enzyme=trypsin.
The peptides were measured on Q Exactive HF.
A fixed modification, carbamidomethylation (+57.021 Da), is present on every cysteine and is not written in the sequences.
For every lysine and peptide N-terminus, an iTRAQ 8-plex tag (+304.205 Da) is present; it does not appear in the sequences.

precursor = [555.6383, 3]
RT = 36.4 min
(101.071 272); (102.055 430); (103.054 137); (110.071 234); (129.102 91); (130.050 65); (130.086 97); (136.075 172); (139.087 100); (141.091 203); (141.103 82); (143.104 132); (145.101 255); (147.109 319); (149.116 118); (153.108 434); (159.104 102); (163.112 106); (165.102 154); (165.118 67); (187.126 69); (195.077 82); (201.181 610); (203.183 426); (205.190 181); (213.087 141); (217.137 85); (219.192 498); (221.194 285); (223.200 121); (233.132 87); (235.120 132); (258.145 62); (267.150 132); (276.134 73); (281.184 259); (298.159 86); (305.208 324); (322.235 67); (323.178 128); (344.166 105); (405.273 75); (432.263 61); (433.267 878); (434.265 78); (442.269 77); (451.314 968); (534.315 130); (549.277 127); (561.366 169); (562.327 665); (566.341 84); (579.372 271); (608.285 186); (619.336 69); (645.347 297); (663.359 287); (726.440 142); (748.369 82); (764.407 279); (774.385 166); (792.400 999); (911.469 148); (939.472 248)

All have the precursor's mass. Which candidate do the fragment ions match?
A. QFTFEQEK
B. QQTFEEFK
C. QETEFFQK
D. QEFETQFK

Option C, QETEFFQK.

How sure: 0.99
Labelled peaks: 101.071 Q immonium, 102.055 E immonium, 305.208 intact tag, 405.273 a_1, 433.267 b_1, 451.314 y_1, 534.315 a_2, 561.366 y_2-H2O, 579.372 y_2, 645.347 b_3-H2O, 663.359 b_3, 726.440 y_3, 764.407 a_4, 774.385 b_4-H2O, 792.400 b_4, 911.469 a_5, 939.472 b_5